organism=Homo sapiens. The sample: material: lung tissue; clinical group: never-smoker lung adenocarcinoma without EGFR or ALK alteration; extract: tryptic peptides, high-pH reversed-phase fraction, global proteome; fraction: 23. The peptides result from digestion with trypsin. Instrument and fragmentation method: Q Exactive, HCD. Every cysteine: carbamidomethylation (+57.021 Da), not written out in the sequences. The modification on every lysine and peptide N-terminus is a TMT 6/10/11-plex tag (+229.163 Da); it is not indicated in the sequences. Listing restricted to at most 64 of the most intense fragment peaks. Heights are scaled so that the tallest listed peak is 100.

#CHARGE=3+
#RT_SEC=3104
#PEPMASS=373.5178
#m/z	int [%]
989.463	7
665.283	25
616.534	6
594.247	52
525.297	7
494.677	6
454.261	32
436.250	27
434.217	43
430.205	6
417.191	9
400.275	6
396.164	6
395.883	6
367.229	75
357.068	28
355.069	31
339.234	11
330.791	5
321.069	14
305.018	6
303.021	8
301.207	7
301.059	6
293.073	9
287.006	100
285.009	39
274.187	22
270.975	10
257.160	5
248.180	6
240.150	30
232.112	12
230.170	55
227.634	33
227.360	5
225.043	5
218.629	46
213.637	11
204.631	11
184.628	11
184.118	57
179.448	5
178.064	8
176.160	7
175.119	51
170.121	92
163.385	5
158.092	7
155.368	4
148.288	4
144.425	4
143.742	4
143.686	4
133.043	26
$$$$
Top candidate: HSACCVR (0.99)
PTMs: only the fixed ones
Precursor error: -0.7 ppm
Intensity explained: 54%
Cleavages seen: 6 of 6
Protein: Inactive rhomboid protein 1 (RHBDF1, Q96CC6)
Position in protein: 498-504
Organism: Homo sapiens
Observed mass: 1117.532 Da
Order not shown by the fragments: none
Assignments: b1 = 367.229 | b1 2+ = 184.118 | whole tag = 230.170 | y4 = 594.247 | y1 = 175.119 | b2-H2O 2+ = 218.629 | y3 = 434.217 | b2 2+ = 227.634 | b2 = 454.261 | b2-H2O = 436.250 | immonium C(cam) = 133.043 | y5 = 665.283 | y2 = 274.187 | CC internal = 321.069 | a1 = 339.234 | CC-CO internal = 293.073 | y3-NH3 = 417.191 | b3 = 525.297 | y1-NH3 = 158.092 | y2-NH3 = 257.160